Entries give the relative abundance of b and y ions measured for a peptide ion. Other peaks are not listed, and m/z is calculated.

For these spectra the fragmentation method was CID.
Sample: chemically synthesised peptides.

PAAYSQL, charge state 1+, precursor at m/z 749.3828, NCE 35
```text
240.134: 16 b3
260.160: 5 y2
347.193: 8 y3
403.198: 42 b4
490.230: 41 b5
510.256: 17 y4
581.293: 17 y5
618.288: 100 b6
652.330: 2 y6
```

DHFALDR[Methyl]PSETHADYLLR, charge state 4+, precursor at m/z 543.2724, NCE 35
```text
175.119: 2 y1
236.103: 3 b4^2+
253.093: 22 b2
288.203: 3 y2
350.158: 1 b6^2+
375.711: 1 y6^2+
400.162: 8 b3
401.287: 8 y3
402.203: 3 y10^3+
428.539: 2 b11^3+
434.554: 2 y11^3+
435.217: 4 b7^2+
444.240: 8 y7^2+
471.199: 5 b4
474.225: 18 b12^3+
483.743: 3 b8^2+
491.260: 20 y12^3+
494.764: 40 y8^2+
497.904: 15 b13^3+
527.259: 6 b9^2+
536.246: 8 b14^3+
559.285: 2 y9^2+
564.350: 13 y4
567.297: 10 y14^3+
584.283: 6 b5
590.601: 2 b15^3+
590.976: 42 y15^3+
591.781: 33 b10^2+
602.801: 1 y10^2+
628.295: 6 b16^3+
639.999: 100 y16^3+
642.304: 12 b11^2+
651.328: 7 y11^2+
665.990: 3 b17^3+
679.377: 19 y5
685.685: 3 y17^3+
699.310: 3 b6
710.834: 6 b12^2+
736.386: 3 y12^2+
746.352: 1 b13^2+
750.414: 25 y6
850.442: 2 y14^2+
869.426: 1 b7
885.960: 2 y15^2+
```

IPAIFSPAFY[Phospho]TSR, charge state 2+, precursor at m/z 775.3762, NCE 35
```text
282.181: 23 b3
363.199: 2 y3
395.265: 13 b4
461.197: 4 y7^2+
504.713: 2 y8^2+
542.334: 17 b5
578.247: 2 y9^2+
606.228: 7 y4
629.366: 9 b6
634.789: 2 y10^2+
670.308: 2 y11^2+
718.834: 62 y12^2+
726.419: 5 b7
753.297: 8 y5
797.456: 2 b8
824.334: 15 y6
921.387: 100 y7
944.524: 3 b9
1008.419: 82 y8
1155.487: 90 y9
1187.554: 1 b10
1268.571: 16 y10
1339.608: 14 y11
1436.661: 1 y12
```

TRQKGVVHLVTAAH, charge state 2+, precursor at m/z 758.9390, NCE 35
```text
227.114: 4 y2
258.156: 2 b2
298.151: 4 y3
386.215: 2 b3
399.199: 15 y4
498.267: 13 y5
502.288: 2 y10^2+
510.309: 6 b9^2+
514.310: 7 b4
559.843: 15 b10^2+
571.331: 2 b5
610.367: 12 b11^2+
611.351: 10 y6
630.365: 2 y12^2+
645.886: 46 b12^2+
670.399: 13 b6
681.404: 100 b13^2+
748.410: 7 y7
769.468: 15 b7
847.478: 9 y8
906.527: 13 b8
946.547: 2 y9
1003.568: 6 y10
1019.611: 18 b9
1118.679: 40 b10
1131.663: 1 y11
1219.727: 4 b11
1259.722: 2 y12
1290.764: 18 b12
1361.801: 36 b13
```

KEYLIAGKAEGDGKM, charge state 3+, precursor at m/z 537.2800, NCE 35
```text
258.145: 6 b2
278.153: 2 y2
324.192: 1 b5^2+
335.175: 27 y3
354.155: 3 y7^2+
359.710: 2 b6^2+
388.221: 3 b7^2+
418.203: 3 y8^2+
421.208: 4 b3
446.713: 5 y9^2+
450.202: 3 y4
452.269: 7 b8^2+
482.232: 26 y10^2+
487.787: 25 b9^2+
507.223: 16 y5
552.308: 8 b10^2+
580.819: 2 b11^2+
595.316: 10 y12^2+
636.266: 13 y6
638.333: 43 b12^2+
647.376: 26 b5
666.843: 12 b13^2+
676.848: 52 y13^2+
707.303: 23 y7
718.413: 12 b6
730.891: 69 b14^2+
741.369: 100 y14^2+
775.435: 7 b7
835.398: 2 y8
892.419: 7 y9
903.530: 6 b8
963.456: 6 y10
1076.541: 2 y11
```

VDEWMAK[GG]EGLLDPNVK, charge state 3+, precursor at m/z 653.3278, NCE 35
```text
215.103: 7 b2
229.142: 2 y4^2+
343.198: 3 y6^2+
344.145: 9 b3
360.224: 2 y3
399.740: 4 y7^2+
428.250: 2 y8^2+
457.277: 64 y4
487.724: 4 b7^2+
492.772: 6 y9^2+
530.225: 14 b4
552.245: 8 b8^2+
572.304: 77 y5
580.756: 8 b9^2+
613.841: 35 y10^2+
637.298: 21 b10^2+
661.265: 14 b5
685.388: 100 y6
693.840: 9 b11^2+
714.879: 33 y12^2+
732.302: 25 b6
751.353: 28 b12^2+
798.472: 13 y7
799.880: 8 b13^2+
807.919: 56 y13^2+
855.493: 27 y8
856.901: 11 b14^2+
872.440: 30 y14^2+
906.435: 13 b15^2+
929.954: 19 y15^2+
974.440: 10 b7
984.536: 10 y9
1103.483: 4 b8
1160.504: 4 b9
1273.588: 3 b10
```

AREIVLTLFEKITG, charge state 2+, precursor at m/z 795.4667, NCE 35
```text
418.266: 2 y4
454.758: 1 y8^2+
470.272: 2 b4
547.309: 2 y5
569.341: 6 b5
586.837: 2 b10^2+
650.885: 9 b11^2+
682.425: 11 b6
694.377: 4 y6
707.427: 100 b12^2+
757.951: 28 b13^2+
759.948: 2 y13^2+
783.472: 5 b7
896.556: 18 b8
908.509: 2 y8
1021.593: 1 y9
1043.625: 19 b9
1172.667: 31 b10
1300.762: 10 b11
```

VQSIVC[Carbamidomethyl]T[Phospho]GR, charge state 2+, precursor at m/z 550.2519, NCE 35
```text
175.119: 2 y1
228.134: 30 b2
232.140: 3 y2
315.166: 12 b3
393.172: 1 y6^2+
413.154: 6 y3
428.250: 8 b4
436.688: 2 y7^2+
500.718: 74 y8^2+
527.319: 13 b5
573.185: 19 y4
672.253: 41 y5
687.349: 3 b6
785.338: 16 y6
868.363: 2 b7
872.370: 100 y7
925.385: 2 b8
```